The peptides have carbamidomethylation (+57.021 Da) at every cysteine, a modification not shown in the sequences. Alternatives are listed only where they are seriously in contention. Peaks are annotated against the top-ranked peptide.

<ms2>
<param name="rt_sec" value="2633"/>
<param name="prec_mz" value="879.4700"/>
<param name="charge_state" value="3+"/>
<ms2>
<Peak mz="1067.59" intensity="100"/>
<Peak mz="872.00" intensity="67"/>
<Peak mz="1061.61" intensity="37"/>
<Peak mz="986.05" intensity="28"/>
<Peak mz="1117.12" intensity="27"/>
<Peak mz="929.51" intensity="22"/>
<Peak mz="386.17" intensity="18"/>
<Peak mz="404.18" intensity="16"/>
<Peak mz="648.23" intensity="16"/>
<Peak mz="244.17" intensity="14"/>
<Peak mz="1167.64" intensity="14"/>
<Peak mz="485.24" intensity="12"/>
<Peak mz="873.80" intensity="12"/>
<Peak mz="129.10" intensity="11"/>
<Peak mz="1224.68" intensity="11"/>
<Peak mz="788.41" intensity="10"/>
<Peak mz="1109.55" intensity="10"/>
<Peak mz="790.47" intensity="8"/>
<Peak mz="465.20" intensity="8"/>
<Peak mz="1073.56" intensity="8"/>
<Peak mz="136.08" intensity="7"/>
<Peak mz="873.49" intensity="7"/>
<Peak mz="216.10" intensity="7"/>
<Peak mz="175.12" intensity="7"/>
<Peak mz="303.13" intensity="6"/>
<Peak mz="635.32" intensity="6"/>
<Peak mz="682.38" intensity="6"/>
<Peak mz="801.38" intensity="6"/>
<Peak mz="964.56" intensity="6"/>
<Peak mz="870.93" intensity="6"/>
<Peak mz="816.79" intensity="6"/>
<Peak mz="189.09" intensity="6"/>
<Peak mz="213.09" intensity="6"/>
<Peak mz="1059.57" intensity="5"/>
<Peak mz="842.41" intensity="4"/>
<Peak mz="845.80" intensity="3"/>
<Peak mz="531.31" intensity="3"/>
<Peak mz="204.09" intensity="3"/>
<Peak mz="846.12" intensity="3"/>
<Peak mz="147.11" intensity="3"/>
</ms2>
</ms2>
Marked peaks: 175.12 = y1, 964.56 = y8, 1061.61 = y9, 531.31 = y9++, 790.47 = y13++, 872.00 = y14++, 929.51 = y15++, 986.05 = y16++, 1067.59 = y17++, 1117.12 = y18++, 1167.64 = y19++, 1224.68 = y20++, 816.79 = y20+++, 189.09 = b2, 303.13 = b3, 404.18 = b4, 788.41 = b13++, 386.17 = b4-H2O, 485.24 = b5-H2O, 873.80 = p-NH3+++, 216.10 = int NT, 136.08 = imm Y
Proposed sequence: TSNTVYLDYRPHKPGLYLELTR
Estimated confidence: confident, 99%
Modifications: none
Formula: C120H186N32O35
Intensity explained: 77%
Bond coverage: 11 of 21
Protein: Glycoprotein endo-alpha-1,2-mannosidase (MANEA, Q5SRI9)
Organism: Homo sapiens
Observed mass: 2635.388 Da

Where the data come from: The material is from Homo sapiens. Protease used: trypsin. These are HCD spectra.